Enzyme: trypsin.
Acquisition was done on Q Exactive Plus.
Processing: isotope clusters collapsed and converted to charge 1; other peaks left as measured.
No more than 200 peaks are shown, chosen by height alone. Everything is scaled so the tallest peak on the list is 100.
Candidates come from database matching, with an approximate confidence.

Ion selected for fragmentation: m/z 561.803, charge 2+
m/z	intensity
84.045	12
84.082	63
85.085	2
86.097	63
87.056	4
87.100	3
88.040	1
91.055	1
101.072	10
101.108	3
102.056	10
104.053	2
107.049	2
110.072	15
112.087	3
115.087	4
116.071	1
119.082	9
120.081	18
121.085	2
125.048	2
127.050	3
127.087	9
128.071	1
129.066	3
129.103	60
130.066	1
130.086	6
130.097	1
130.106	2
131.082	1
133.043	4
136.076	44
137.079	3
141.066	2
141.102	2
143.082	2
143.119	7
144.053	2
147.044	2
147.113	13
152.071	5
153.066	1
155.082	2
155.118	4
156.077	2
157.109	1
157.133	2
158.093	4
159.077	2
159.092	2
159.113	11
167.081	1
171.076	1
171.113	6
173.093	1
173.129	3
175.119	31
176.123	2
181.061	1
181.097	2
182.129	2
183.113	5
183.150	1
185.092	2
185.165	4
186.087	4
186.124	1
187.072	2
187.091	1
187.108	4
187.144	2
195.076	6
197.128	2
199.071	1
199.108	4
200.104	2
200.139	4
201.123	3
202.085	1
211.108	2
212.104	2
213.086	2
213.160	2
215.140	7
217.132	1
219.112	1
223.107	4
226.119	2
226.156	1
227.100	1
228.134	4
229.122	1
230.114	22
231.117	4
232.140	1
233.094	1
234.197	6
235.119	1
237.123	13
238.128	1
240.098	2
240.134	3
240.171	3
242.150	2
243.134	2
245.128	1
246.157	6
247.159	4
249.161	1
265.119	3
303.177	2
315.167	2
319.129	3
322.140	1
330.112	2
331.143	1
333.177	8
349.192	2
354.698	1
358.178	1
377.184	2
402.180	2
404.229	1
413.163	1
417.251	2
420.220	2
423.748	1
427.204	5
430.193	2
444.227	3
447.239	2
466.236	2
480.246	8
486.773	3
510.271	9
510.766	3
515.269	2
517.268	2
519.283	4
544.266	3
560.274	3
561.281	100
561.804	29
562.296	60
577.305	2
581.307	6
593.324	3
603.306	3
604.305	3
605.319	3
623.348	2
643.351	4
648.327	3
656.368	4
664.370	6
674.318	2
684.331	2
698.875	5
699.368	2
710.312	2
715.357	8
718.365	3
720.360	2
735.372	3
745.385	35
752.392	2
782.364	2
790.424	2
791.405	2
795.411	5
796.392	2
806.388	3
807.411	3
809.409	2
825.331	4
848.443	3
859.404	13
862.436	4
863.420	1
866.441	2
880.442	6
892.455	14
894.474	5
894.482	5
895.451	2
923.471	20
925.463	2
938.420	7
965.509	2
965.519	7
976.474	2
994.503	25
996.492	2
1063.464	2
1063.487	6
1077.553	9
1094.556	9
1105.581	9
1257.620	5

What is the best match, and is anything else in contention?
#1 KAGAMALFGEK (0.99)

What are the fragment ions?
147.113	y1
333.177	y3
480.246	y4
593.324	y5
664.370	y6
795.411	y7
866.441	y8
923.471	y9
994.503	y10
200.139	b2
643.351	b7
790.424	b8
976.474	b10
129.103	y1-H2O
130.086	y1-NH3
315.167	y3-H2O
848.443	y8-H2O
182.129	b2-H2O
183.113	b2-NH3
240.134	b3-NH3
101.108	a1
561.804	precursor 2+
200.104	int. AGA
331.143	int. AGAM
84.045	imm. E-H2O
84.082	imm. K-NH3
86.097	imm. L/I
102.056	imm. E
104.053	imm. M
120.081	imm. F
85.085	imm. K-NH3 13C
87.100	imm. L/I 13C
121.085	imm. F 13C

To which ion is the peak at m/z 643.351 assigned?
The peak at m/z 643.351 is assigned to b7, which represents the first 7 residues (KAGAMAL), charge 1+.

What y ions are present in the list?
y1, y3, y4, y5, y6, y7, y8, y9 and y10.

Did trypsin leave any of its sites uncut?
The enzyme failed to cut after K1, giving a count of 1.

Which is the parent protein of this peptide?
Alanine--tRNA ligase (alaS, A0A7H8UDQ4), residues 638 to 648.